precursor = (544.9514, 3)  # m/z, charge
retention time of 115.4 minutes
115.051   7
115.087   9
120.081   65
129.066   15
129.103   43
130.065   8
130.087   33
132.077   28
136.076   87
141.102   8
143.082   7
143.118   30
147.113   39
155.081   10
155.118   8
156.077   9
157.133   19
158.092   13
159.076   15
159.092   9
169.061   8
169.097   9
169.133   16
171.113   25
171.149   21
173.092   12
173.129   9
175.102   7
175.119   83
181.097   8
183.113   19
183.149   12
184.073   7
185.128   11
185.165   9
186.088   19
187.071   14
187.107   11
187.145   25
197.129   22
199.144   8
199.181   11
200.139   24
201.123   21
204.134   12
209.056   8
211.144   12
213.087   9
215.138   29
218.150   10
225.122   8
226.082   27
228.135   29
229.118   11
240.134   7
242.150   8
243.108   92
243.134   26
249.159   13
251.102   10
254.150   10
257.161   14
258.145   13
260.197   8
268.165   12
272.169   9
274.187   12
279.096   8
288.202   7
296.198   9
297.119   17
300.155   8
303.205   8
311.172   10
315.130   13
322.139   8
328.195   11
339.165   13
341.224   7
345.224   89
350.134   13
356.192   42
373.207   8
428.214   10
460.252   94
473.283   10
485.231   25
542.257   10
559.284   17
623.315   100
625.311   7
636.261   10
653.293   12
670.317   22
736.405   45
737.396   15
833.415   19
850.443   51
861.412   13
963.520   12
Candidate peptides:
1) NQLEGQINLYDAVR | very high
Modifications: none
Chemical formula: C70H113N21O24
Theoretical neutral mass: 1631.8267 Da
Precursor error: +3.4 ppm
Share of listed intensity explained: 59%
Backbone bonds with an ion: 12 of 13
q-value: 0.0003
Protein's organism: Caenorhabditis elegans
Measured neutral mass: 1631.832 Da
Peak identities: y1 (175.12), y2 (274.19), y3 (345.22), y4 (460.25), y5 (623.32), y6 (736.41), y7 (850.44), y8 (963.52), b2 (243.11), b3 (356.19), b4 (485.23), b5 (542.26), b6 (670.32), y1-17 (158.09), y2-17 (257.16), y7-17 (833.42), b2-17 (226.08), b3-17 (339.17), b6-17 (653.29), a3 (328.20), int AV-28 (143.12), int EG-28 (159.08), int EG-18 (169.06), int AV (171.11), int GQ (186.09), int EG (187.07), int IN-28 (200.14), int LE-28 (215.14), int LE-18 (225.12), int IN (228.14), int QL (242.15), int LE (243.13), int YD-28 (251.10), int YD (279.10), int EGQ-18 (297.12), int LEG (300.16), int EGQ (315.13), int YDA (350.13), int QLEG (428.21), imm Y (136.08)

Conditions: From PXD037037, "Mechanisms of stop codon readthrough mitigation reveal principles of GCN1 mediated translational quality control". The study's record names Caenorhabditis elegans and Homo sapiens. Digestion: trypsin. Instrument: Q Exactive HF (fragmentation by HCD).